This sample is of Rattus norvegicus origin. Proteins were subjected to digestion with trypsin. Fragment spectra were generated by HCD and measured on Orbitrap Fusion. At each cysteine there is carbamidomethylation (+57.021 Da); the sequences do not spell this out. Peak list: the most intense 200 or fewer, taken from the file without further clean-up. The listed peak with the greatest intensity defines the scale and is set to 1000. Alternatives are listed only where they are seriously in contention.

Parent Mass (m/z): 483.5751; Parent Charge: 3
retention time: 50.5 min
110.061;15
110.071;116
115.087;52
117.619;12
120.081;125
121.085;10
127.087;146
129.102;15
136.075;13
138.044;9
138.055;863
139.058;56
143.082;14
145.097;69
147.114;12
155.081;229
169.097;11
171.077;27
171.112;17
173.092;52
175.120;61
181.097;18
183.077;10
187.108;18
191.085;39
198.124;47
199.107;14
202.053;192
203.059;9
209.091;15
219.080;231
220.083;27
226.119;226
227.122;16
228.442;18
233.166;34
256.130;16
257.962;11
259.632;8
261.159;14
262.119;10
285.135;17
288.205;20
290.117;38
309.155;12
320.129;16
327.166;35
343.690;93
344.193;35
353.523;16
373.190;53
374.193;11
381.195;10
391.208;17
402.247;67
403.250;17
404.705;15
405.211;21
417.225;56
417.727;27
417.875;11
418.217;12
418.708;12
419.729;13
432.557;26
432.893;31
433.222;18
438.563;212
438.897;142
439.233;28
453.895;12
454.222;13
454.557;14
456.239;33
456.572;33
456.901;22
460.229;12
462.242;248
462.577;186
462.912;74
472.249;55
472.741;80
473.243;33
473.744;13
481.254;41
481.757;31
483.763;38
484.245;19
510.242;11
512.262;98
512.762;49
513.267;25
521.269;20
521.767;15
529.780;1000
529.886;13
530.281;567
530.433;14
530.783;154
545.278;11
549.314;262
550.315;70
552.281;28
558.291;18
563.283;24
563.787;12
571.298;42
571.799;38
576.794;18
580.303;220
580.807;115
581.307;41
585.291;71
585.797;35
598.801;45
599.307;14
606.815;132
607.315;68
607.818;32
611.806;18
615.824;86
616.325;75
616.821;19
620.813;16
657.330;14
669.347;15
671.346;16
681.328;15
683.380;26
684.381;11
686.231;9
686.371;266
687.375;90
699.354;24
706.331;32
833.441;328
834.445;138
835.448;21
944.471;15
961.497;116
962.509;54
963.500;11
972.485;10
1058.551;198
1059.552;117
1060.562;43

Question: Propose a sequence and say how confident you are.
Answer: AM[Oxidation]ATPQFHFNLR
Est. probability: 99%

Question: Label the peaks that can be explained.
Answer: y1+ = 175.120, y2+ = 288.205, y3+ = 402.247, y4+ = 549.314, y5+ = 686.371, y5++ = 343.690, y6+ = 833.441, y6++ = 417.225, y7+ = 961.497, y7++ = 481.254, y8+ = 1058.551, y8++ = 529.780, y9++ = 580.303, y10++ = 615.824, b2+ = 219.080, b3+ = 290.117, y5-NH3+ = 669.347, y7-NH3+ = 944.471, y7-NH3++ = 472.741, y8-NH3++ = 521.269, y9-H2O++ = 571.298, y10-H2O++ = 606.815, b2-CH4SO+ = 155.081, b3-CH4SO+ = 226.119, b4-CH4SO+ = 327.166, b6-CH4SO+ = 552.281, a2+ = 191.085, a3+ = 262.119, precursor-CH4SO+++ = 462.242, internal AT-CO = 145.097, internal TP-CO = 171.112, internal AT = 173.092, internal TP-H2O = 181.097, internal TP = 199.107, internal FH = 285.135, internal M[Oxidation]AT = 320.129, internal PQF = 373.190, internal PQFH = 510.242, internal HFNL = 512.262, Imm-H = 110.071, Imm-F = 120.081, Imm-F isotope = 121.085, b2+ isotope = 220.083, b3-CH4SO+ isotope = 227.122, y5++ isotope = 344.193, internal PQF isotope = 374.193, y3+ isotope = 403.250, y6++ isotope = 417.727, precursor-CH4SO+++ isotope = 462.577, precursor-CH4SO+++ 2nd isotope = 462.912, y7-NH3++ isotope = 473.243, y7-NH3++ 2nd isotope = 473.744, y7++ isotope = 481.757, internal HFNL isotope = 513.267, y8-NH3++ isotope = 521.767, y8++ isotope = 530.281, y8++ 2nd isotope = 530.783, y4+ isotope = 550.315, y9-H2O++ isotope = 571.799, y9++ isotope = 580.807, y9++ 2nd isotope = 581.307, y10-H2O++ isotope = 607.315, y10-H2O++ 2nd isotope = 607.818, y10++ isotope = 616.325, y10++ 2nd isotope = 616.821, y5+ isotope = 687.375, y6+ isotope = 834.445, y6+ 2nd isotope = 835.448, y7+ isotope = 962.509, y8+ isotope = 1059.552, y8+ 2nd isotope = 1060.562

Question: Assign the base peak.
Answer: m/z 529.780 = y8++; the last 8 residues (PQFHFNLR), charge 2+.

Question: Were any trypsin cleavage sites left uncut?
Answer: None present.

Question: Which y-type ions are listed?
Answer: y1, y2, y3, y4, y5, y6, y7, y8, y9 and y10.